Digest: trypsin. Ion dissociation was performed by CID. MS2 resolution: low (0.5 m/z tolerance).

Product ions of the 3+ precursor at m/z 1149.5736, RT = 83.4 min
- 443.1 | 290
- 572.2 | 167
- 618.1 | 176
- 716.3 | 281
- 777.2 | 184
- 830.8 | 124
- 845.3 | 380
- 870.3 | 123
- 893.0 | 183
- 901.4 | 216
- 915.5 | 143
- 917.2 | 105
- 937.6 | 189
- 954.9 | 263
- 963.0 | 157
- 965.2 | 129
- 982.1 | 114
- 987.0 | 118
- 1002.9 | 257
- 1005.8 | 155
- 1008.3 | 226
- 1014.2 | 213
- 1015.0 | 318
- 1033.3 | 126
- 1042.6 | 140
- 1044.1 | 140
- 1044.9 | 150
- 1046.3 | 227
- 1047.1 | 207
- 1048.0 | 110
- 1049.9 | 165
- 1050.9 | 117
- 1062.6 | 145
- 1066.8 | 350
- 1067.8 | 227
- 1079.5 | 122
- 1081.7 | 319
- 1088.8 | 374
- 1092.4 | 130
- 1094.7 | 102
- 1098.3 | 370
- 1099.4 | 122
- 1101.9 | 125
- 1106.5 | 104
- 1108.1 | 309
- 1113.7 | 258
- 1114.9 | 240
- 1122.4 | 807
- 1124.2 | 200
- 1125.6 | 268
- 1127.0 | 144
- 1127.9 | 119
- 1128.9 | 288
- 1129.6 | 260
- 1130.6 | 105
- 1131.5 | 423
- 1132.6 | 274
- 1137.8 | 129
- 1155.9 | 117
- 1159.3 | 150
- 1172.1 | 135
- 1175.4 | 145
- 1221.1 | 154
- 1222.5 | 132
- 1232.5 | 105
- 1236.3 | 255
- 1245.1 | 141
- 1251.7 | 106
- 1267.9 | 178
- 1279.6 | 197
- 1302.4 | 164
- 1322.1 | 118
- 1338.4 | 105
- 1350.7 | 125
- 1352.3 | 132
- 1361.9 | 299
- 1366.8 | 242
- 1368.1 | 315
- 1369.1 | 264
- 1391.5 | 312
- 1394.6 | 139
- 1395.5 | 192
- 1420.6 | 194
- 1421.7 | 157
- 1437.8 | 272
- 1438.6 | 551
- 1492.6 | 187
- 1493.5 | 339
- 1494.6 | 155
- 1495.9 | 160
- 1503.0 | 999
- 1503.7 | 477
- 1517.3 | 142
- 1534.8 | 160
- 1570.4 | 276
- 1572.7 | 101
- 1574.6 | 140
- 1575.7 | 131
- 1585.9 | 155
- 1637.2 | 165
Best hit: GQSPLAIFPSHVADPEIITIADSEIEGSEPGNR - good
Molecular formula: C150H236N40O53 | Bonds covered: 11 of 32 | Residues whose order the peaks leave open: G1-V12, A13-D14, P15-I18, T19-I20, D22-E24, P30-R33
Labelled peaks: 443.1 [y4], 572.2 [y5], 618.1 [b12++], 716.3 [y7], 845.3 [y8], 1014.2 [y19++], 1044.1 [b20++], 1079.5 [b21++], 1245.1 [b24++], 1394.6 [b27++], 1420.6 [b14], 1421.7 [b14 iso1], 1438.6 [b28++], 1503.0 [b29++], 1574.6 [y15], 1575.7 [y15 iso1]